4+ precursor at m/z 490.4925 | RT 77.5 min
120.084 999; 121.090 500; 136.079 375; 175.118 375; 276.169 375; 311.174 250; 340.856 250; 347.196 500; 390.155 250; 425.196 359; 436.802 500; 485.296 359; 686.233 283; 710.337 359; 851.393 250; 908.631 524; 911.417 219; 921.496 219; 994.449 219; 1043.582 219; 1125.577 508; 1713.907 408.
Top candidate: VAYKMEEVADLFESATR 90%
Modified residues: none
Chemical formula: C86H135N21O29S
Monoisotopic mass: 1957.9455 Da
Explained intensity: 21%
Protein's organism: Corynebacterium glutamicum
Neutral mass: 1957.941 Da
Order not fixed by the main ion series: V1-E7, V8-L11, F12-A15
Interpreted peaks: 136.08 -> imm. Y, 175.12 -> y1, 276.17 -> y2, 710.34 -> y6, 851.39 -> b7

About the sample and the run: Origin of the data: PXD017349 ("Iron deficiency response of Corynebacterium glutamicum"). Sample source (organism): Corynebacterium glutamicum ATCC 13032. Conditions of this sample: strain: ATCC 13032; genotype: wild type; material: cells; medium: glucose minimal medium; time: late exponential phase; treatment: regular iron; dose: 36 µM iron. Cleavage enzyme: trypsin. Spectrometer: TripleTOF 6600.